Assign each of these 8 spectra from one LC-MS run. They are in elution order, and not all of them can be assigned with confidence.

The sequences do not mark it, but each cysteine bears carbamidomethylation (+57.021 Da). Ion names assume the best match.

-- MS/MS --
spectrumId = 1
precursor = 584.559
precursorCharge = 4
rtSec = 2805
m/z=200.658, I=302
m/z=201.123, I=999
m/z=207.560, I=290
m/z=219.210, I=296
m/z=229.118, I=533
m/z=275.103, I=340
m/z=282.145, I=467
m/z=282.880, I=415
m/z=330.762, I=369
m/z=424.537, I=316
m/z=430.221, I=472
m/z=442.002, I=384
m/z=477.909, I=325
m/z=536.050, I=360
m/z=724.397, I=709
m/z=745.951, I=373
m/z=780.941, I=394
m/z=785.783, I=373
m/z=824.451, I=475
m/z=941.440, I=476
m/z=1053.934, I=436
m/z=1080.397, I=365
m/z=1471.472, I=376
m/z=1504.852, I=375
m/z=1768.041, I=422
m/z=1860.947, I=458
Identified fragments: y12(2+) = 724.397 | y13(2+) = 780.941 | y14(2+) = 824.451 | b2 = 229.118 | y16-NH3 = 1860.947 | b3-H2O = 282.145 | a2 = 201.123
Possible sequences:
- EVAASTESLQTSKSEITEIRR | 0.60
Measured neutral mass: 2334.207 Da

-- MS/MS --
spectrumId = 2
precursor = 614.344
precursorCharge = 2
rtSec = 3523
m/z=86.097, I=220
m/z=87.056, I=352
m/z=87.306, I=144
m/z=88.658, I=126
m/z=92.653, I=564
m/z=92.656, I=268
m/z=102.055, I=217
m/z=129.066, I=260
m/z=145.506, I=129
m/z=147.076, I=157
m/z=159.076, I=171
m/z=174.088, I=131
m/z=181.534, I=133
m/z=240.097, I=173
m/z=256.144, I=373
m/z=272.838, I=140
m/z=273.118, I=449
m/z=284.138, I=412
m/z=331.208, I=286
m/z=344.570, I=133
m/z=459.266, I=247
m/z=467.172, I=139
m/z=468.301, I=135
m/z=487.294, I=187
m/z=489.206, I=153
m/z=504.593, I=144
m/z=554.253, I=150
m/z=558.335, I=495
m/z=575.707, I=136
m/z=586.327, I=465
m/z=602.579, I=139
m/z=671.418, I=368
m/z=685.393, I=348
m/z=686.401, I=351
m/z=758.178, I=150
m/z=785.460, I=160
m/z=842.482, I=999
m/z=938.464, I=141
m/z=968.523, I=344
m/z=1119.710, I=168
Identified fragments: y3 = 331.208 | y4 = 459.266 | y5 = 558.335 | y6 = 671.418 | y7 = 785.460 | y8 = 842.482 | b2 = 159.076 | b3 = 273.118 | imm(L/I) = 86.097 | imm(N) = 87.056
Possible sequences:
- TGNLGNIVQVGR | 0.99
PTMs: none
From protein: Large ribosomal subunit protein eL22 (RPL22L1, A0A671X954)
Measured neutral mass: 1226.673 Da
Order not shown by the fragments: T1-G2, V10-R12

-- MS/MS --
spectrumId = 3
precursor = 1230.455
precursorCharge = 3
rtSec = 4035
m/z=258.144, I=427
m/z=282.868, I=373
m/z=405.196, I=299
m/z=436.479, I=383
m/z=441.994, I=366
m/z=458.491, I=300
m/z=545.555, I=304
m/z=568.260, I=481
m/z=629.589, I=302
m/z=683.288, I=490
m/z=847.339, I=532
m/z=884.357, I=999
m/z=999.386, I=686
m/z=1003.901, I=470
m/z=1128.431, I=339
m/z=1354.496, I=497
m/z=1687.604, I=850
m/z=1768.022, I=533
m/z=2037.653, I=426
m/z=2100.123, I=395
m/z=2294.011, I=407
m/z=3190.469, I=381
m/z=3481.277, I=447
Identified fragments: y3 = 405.196 | y4 = 568.260 | y5 = 683.288 | y8 = 884.357 | y9 = 999.386 | y10 = 1128.431 | y15 = 1687.604 | b8 = 847.339 | y2-H2O = 258.144 | y12-H2O = 1354.496
Possible sequences:
- SKNDSAEDFGSDEEDNDFGEEEDEDGGSDYEEK | 0.90
PTMs: none
From protein: Nuclear casein kinase and cyclin-dependent kinase substrate 1a (NUCKS1, A0A671VQ58)
Measured neutral mass: 3688.343 Da
Order not shown by the fragments: S1-D8, F9-F18, G19-D23, G26-S28, E31-K33

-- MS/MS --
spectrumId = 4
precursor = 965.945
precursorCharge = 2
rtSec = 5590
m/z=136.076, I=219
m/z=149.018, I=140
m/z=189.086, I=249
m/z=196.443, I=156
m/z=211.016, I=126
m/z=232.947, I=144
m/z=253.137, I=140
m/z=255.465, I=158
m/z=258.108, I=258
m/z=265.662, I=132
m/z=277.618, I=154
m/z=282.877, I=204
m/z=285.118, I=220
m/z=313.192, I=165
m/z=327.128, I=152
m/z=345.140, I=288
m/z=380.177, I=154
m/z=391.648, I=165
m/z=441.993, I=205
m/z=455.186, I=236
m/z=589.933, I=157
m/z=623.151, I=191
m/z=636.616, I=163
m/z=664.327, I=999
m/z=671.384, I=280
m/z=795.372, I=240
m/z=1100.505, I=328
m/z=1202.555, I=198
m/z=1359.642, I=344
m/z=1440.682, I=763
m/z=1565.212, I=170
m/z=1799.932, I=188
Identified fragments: y6 = 664.327 | y7 = 795.372 | y10 = 1100.505 | y14 = 1440.682 | b2 = 189.086 | b3-H2O = 258.108 | b4-H2O = 345.140
Possible sequences:
- STSSQPAATGFTMPFDTGK | 0.90
PTMs: none
From protein: E3 SUMO-protein ligase RanBP2 (RANBP2, A0A671X3V7)
Measured neutral mass: 1929.875 Da
Order not shown by the fragments: S1-T2, S3-Q5, P6-T9, G10-T12, P14-K19

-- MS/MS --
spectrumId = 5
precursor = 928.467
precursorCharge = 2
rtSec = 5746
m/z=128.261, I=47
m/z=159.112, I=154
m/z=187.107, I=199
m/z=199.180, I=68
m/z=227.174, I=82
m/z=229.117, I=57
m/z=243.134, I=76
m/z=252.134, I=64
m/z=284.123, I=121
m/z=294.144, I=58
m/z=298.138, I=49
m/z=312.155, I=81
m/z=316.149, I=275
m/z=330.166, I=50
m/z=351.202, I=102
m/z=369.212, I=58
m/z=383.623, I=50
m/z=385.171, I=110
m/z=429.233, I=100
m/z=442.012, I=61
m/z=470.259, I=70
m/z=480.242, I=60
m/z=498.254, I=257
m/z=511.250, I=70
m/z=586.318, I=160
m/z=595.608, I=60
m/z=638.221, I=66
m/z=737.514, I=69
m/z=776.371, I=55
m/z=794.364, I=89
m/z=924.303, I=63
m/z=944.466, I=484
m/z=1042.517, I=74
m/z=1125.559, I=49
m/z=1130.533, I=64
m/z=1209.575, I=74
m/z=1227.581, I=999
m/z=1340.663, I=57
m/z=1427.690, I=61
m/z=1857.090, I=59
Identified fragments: y7 = 776.371 | y9 = 944.466 | y11 = 1130.533 | y12 = 1227.581 | y13 = 1340.663 | y14 = 1427.690 | b2 = 187.107 | b3 = 316.149 | b4 = 429.233 | y3-NH3 = 330.166 | y12-H2O = 1209.575 | b3-H2O = 298.138 | b5-H2O = 498.254 | a2 = 159.112 | internal VE = 229.117 | internal EL = 243.134 | internal PAD = 284.123 | internal SIPA = 369.212 | internal PANLD = 511.250
Possible sequences:
- SVELSIPADPANLDSEAK | 0.90
PTMs: none
From protein: acetyl-CoA carboxylase (ACACA, A0A671UZ66)
Measured neutral mass: 1854.919 Da
Order not shown by the fragments: S1-V2, A8-D9, P10-A11, N12-K18

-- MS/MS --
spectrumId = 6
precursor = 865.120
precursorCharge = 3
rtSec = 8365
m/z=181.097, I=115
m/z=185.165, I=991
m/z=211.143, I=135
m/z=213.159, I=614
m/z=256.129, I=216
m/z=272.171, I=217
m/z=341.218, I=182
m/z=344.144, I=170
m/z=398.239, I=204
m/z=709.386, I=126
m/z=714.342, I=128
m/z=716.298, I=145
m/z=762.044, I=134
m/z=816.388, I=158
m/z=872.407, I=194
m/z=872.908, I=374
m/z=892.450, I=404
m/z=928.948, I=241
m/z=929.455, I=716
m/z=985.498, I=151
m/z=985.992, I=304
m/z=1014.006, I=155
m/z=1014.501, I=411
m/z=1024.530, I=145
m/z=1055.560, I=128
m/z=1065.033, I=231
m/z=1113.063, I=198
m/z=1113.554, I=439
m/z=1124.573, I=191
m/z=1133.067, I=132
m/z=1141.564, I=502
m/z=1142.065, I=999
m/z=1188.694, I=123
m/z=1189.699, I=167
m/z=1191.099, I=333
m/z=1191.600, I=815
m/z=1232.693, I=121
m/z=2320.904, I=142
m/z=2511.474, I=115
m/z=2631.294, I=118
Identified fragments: y7 = 892.450 | y12(2+) = 714.342 | y15(2+) = 872.407 | y16(2+) = 928.948 | y17(2+) = 985.498 | y18(2+) = 1014.006 | y20(2+) = 1113.063 | y21(2+) = 1141.564 | y22(2+) = 1191.099 | b2 = 213.159 | a2 = 185.165 | internal GPT = 256.129 | internal ILN = 341.218 | internal GILN = 398.239 | y15(2+) iso1 = 872.908 | y17(2+) iso1 = 985.992 | y21(2+) iso1 = 1142.065 | y22(2+) iso1 = 1191.600
Possible sequences:
- VIVGPTGILNTTSLGYDGMRELMR | 0.90
PTMs: none
From protein: Uncharacterized protein (LOC115573999, A0A671WVG5)
Measured neutral mass: 2592.338 Da
Order not shown by the fragments: V1-I2, P5-T6, N10-T12, S13-D17, G18-R24

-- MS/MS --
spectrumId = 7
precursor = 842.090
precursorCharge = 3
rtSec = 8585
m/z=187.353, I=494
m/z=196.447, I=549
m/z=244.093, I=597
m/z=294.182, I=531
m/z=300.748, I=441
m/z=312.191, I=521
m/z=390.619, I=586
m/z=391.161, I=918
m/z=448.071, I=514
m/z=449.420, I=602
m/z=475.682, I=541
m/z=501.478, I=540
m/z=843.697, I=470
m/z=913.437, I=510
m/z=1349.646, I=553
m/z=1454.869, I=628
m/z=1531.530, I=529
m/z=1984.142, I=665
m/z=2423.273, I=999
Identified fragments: y12 = 1349.646 | b2 = 244.093 | b3 = 391.161
Possible sequences:
- ENFIPTIVNFSAEEISDSIRDK | 0.60
Measured neutral mass: 2523.248 Da

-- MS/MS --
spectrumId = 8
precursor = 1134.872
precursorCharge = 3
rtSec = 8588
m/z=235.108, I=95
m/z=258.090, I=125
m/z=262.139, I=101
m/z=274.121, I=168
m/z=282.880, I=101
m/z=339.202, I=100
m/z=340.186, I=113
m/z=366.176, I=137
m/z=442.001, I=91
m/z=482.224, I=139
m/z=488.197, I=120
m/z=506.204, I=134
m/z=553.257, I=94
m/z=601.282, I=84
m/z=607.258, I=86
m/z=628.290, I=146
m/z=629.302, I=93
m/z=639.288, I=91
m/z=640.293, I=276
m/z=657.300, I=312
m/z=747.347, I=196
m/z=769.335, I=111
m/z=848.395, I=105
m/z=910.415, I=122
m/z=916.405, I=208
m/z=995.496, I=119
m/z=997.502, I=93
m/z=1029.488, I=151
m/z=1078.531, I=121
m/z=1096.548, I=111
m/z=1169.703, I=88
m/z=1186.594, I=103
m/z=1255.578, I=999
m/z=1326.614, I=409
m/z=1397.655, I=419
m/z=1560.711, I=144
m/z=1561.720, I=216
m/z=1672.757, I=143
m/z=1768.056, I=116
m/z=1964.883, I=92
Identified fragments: y2 = 262.139 | y4 = 482.224 | y5 = 553.257 | y6 = 640.293 | y7 = 769.335 | y8 = 916.405 | y9 = 1029.488 | y11 = 1255.578 | y11(2+) = 628.290 | y12 = 1326.614 | y13 = 1397.655 | y14 = 1560.711 | b2 = 274.121 | b7 = 657.300 | b10 = 995.496 | b11 = 1096.548 | b7-H2O = 639.288 | b11-H2O = 1078.531 | a7 = 629.302 | internal YA = 235.108 | internal CP = 258.090 | internal PLQ = 339.202 | internal PEL = 340.186 | internal TPCF = 506.204 | internal PCFTLQ = 747.347 | y14 iso1 = 1561.720
Possible sequences:
- LCPAGSAPLQTPCFTLQYAAPELFESAGYDK | 0.99
PTMs: only the fixed ones
From protein: Ribosomal protein S6 kinase (RPS6KA4, A0A671U4D1)
Measured neutral mass: 3401.594 Da
Order not shown by the fragments: L1-C2, P3-A7, P8-Q10, P12-Q17, P21-E22, G28-Y29, D30-K31

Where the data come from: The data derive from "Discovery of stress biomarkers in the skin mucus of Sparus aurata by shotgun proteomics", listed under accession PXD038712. Origin (species): Sparus aurata. The sample: material: skin mucus; treatment: hypoxia. The peptides come from proteins digested with trypsin. Measured on Q Exactive.